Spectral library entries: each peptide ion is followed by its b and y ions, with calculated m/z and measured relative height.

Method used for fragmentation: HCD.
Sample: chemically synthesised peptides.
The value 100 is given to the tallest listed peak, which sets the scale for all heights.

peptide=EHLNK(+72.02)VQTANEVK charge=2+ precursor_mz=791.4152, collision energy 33
147.113 21 y1
246.181 26 y2
267.109 100 b2
375.224 6 y3
380.193 51 b3
397.214 2 b6^2
489.267 16 y4
494.236 11 b4
511.767 3 b8^2
560.304 15 y5
661.352 24 y6
668.828 9 b11^2
694.352 20 b5
726.894 10 y12^2
789.410 31 y7
793.420 18 b6
888.479 35 y8
921.479 10 b7
1022.527 4 b8
1088.595 21 y9
1093.564 7 b9
1202.638 48 y10
1207.607 4 b10
1315.722 35 y11
1336.649 11 b11

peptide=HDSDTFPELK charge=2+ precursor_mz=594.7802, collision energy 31
147.113 100 y1
253.093 70 b2
260.197 71 y2
340.125 6 b3
389.239 9 y3
400.664 8 b7^2
425.221 11 y7^2
455.152 9 b4
486.292 63 y4
521.727 3 b9^2
556.200 18 b5
633.361 7 y5
703.268 57 b6
734.408 19 y6
800.321 5 b7
929.364 36 b8
936.467 37 y8
1042.448 6 b9
1051.494 44 y9

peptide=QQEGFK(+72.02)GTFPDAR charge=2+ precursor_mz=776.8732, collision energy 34
175.119 48 y1
246.156 100 y2
257.124 9 b2
361.183 4 y3
386.167 3 b3
443.188 2 b4
458.236 34 y4
482.248 2 y8^2
590.257 2 b5
605.304 16 y5
706.352 12 y6
763.373 86 y7
963.489 42 y8
1110.558 12 y9
1167.579 36 y10
1296.622 37 y11

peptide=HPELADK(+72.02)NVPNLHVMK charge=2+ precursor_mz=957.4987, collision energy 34
147.113 20 y1
235.119 100 b2
278.153 10 y2
364.162 8 b3
377.222 16 y3
477.246 8 b4
514.281 25 y4
548.283 6 b5
627.365 7 y5
663.310 10 b6
700.862 14 b12^2
769.392 15 b13^2
838.460 68 y7
884.446 7 b15^2
888.969 9 y15^2
977.469 16 b8
1051.572 15 y9
1076.537 46 b9
1251.688 16 y10
1366.715 12 y11
1400.717 26 b12
1437.752 17 y12
1550.836 23 y13
1679.879 10 y14
1776.931 8 y15